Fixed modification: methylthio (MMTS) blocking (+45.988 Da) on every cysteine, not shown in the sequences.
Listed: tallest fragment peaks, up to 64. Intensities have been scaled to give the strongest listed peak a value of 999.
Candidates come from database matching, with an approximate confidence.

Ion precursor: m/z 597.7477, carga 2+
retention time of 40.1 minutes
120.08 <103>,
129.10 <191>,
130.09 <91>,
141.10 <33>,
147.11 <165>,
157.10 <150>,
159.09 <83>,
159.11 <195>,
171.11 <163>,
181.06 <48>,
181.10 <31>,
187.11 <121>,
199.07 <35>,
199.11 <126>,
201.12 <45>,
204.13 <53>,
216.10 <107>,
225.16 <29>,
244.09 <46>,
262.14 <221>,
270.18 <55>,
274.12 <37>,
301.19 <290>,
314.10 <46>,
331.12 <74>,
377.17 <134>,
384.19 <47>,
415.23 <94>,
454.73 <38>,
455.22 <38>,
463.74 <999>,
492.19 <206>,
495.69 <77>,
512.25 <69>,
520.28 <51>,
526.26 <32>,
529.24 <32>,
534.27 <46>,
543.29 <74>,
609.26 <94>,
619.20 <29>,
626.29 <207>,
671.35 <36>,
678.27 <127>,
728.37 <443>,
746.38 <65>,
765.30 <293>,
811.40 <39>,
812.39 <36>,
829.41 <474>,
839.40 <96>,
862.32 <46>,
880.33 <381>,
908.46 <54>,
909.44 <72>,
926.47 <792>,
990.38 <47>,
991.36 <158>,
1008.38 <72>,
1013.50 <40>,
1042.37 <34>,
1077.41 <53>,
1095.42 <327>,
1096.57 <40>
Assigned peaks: y1 +K (147.11); y2 +D (262.14); y3 +D (377.17); y4 +D (492.19); y5 +W (678.27); y6 +S (765.30); y7 +D (880.33); y8 +Q (1008.38); y9 +S (1095.42); b2 +VS (187.11); y1-18 (129.10); y1-17 (130.09); y5-17^2 (331.12); y7-18 (862.32); y8-18 (990.38); y8-17 (991.36); y8-18^2 (495.69); y9-18 (1077.41); a2 (159.11); imm(W) (159.09)
Peptide: VSQDSWDDDK (99%)
PTMs: none | Molecular formula: C49H71N13O22 | Precursor mass error: -2.4 ppm | Share of listed intensity explained: 36% | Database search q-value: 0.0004 | Source protein: Molybdate-anion transporter (AXG93_4519s1030, A0A176WLR1) | Protein positions: 443-452 | Neutral mass: 1193.481 Da
Apparently also in the isolation window: VGLPTGQQNPGK, 2+, precursor 598.32. Ions: b2 (157.10); y2 (204.13); b3 (270.18); y3 (301.19); y4 (415.23); y5 (543.29); y6 (671.35); y7 (728.37); y8 (829.41); y9 (926.47); y11 (1096.57)

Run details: The biological source of the sample is Marchantia polymorpha. Peptides were produced with trypsin as the protease. Precursors were fragmented using HCD; instrument: Orbitrap Exploris 480.